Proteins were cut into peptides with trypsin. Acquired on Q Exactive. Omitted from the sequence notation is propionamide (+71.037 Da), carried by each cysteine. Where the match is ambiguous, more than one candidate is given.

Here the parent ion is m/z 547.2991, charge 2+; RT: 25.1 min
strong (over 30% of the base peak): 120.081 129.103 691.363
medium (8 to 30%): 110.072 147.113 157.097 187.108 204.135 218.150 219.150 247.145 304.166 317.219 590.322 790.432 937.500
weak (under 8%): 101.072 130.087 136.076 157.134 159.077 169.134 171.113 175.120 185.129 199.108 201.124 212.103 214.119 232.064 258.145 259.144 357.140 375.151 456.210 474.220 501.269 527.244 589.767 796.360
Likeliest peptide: GVFVTGSEVAK, probability 99%
Chemical formula: C49H80N12O16 | Precursor error: +1.9 ppm | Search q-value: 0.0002 | Precursor neutral mass: 1092.584 Da | Stretches of unproven order: G1-V2, T5-E8
What each peak is: imm F at 120.08, y7 at 691.36, a2 at 129.10, internal-VF-CO at 219.15, b3 at 304.17, y8 at 790.43, y3 at 317.22, y1 at 147.11, b2 at 157.10, y2 at 218.15, y9 at 937.50, internal-VF at 247.15, y1-NH3 at 130.09, y2-NH3 at 201.12, internal-TGSE at 375.15, internal-VA at 171.11, internal-TG at 159.08, y5-H2O^2 at 258.15